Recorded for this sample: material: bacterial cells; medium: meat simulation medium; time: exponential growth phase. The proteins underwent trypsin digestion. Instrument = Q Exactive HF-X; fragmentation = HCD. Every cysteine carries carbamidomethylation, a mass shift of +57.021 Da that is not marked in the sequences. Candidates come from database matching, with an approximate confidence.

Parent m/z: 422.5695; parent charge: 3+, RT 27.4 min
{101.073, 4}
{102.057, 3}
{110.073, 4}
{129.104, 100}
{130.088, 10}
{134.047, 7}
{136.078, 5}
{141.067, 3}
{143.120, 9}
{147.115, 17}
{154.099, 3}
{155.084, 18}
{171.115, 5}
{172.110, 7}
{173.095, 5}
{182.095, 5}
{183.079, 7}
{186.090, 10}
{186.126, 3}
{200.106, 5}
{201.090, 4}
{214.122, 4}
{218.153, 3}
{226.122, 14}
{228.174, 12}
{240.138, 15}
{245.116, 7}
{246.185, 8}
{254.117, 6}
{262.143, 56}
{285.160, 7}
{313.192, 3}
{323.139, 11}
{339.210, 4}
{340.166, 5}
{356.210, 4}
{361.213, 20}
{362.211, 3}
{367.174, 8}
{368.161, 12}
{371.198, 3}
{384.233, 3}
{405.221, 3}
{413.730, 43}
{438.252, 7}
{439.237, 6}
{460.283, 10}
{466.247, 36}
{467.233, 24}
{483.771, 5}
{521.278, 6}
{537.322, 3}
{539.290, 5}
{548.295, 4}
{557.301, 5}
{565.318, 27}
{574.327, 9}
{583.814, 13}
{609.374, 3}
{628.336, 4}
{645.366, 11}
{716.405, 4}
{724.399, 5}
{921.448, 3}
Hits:
1) VAENKDTYVVK: 0.90
Mods: none | Molecular formula: C56H92N14O19 | Calculated mass: 1264.6663 Da | Precursor error: +16.1 ppm | Bond coverage: 8 of 10 | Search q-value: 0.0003 | Protein: Endopeptidase p60 (CNY62_03815, A0A1D2L2U8) | Residues: 71-81 | Protein's organism: Brochothrix thermosphacta | Measured neutral mass: 1264.687 Da
What each peak is:
immonium E: 102.06
y1-H2O: 129.10
y1-NH3: 130.09
immonium Y: 136.08
a2: 143.12
y1: 147.12
b2: 171.12
y2-H2O: 228.17
y2: 246.19
y8 2+: 483.77
y9-H2O 2+: 539.29
y9 2+: 548.30
y10 2+: 583.81
y5: 609.37
y6: 724.40
b8: 921.45